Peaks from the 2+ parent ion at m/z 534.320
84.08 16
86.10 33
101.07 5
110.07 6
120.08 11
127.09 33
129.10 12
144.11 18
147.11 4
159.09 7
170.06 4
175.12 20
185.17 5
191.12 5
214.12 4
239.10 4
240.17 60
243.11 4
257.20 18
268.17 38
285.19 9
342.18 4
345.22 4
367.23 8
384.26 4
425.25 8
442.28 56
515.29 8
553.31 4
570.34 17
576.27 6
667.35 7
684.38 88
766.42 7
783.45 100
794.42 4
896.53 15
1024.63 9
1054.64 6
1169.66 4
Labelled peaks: [(175.12, "y1"), (345.22, "y3"), (442.28, "y4"), (570.34, "y5"), (684.38, "y6"), (783.45, "y7"), (896.53, "y8"), (285.19, "b2"), (384.26, "b3"), (425.25, "y4-NH3"), (553.31, "y5-NH3"), (667.35, "y6-NH3"), (766.42, "y7-NH3"), (268.17, "b2-NH3"), (367.23, "b3-NH3"), (144.11, "a1"), (257.20, "a2"), (214.12, "internal VN"), (243.11, "internal NQ"), (342.18, "internal VNQ"), (86.10, "imm. L/I"), (101.07, "imm. Q")]
Assignment: K[Carbamyl]LVNQPGLR
How sure: 0.85
Other candidates: [Carbamyl]-KLVNQPGLR, probability 0.05
These differ only in where the modification sits.
PTMs: carbamylation on K1
Formula: C46H82N16O13
Explained intensity: 70%
Bond coverage: 7 of 8
Precursor neutral mass: 1066.625 Da

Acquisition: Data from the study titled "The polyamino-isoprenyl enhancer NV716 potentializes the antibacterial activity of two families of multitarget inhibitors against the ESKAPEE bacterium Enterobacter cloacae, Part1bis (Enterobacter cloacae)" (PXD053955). The sample was prepared from Enterobacter cloacae. Recorded for this sample: strain: ATCC 23355; material: cell lysate; extract: streptavidin enrichment of click-labelled proteins. Proteolytic enzyme: trypsin. Instrument = Q Exactive Plus. Where isotope peaks gave a fragment's charge, it was converted to its singly charged m/z.